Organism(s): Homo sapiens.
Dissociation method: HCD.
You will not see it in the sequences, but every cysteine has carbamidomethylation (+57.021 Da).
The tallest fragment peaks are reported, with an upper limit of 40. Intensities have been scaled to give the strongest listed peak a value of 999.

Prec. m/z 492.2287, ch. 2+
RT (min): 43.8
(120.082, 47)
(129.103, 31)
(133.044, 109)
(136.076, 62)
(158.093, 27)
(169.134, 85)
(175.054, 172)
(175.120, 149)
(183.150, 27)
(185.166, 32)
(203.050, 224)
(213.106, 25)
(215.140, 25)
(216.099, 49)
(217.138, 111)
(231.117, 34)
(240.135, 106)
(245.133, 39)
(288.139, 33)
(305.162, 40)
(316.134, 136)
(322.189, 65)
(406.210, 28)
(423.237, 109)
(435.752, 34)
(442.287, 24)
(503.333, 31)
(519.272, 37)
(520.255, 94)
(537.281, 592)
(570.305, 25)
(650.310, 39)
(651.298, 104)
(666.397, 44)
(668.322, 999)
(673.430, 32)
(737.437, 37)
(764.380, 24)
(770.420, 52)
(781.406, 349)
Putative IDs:
1. [Acetyl]-CIMNTFR, almost certain
PTMs: acetylation on the N-terminus
Formula: C41H66N12O12S2
Calculated mass: 982.4365 Da
Protein's organism: Homo sapiens
Residues the ladder does not order: none
Labelled peaks:
y1+: 175.120
y2+: 322.189
y3+: 423.237
y4+: 537.281
y5+: 668.322
y6+: 781.406
b1+: 203.050
b2+: 316.134
y1-NH3+: 158.093
y2-NH3+: 305.162
y3-NH3+: 406.210
y4-H2O+: 519.272
y4-NH3+: 520.255
y5-H2O+: 650.310
y5-NH3+: 651.298
y6-NH3+: 764.380
a1+: 175.054
a2+: 288.139
NT internal: 216.099
IM-CO internal: 217.138
IM internal: 245.133
F immonium: 120.082
C(cam) immonium: 133.044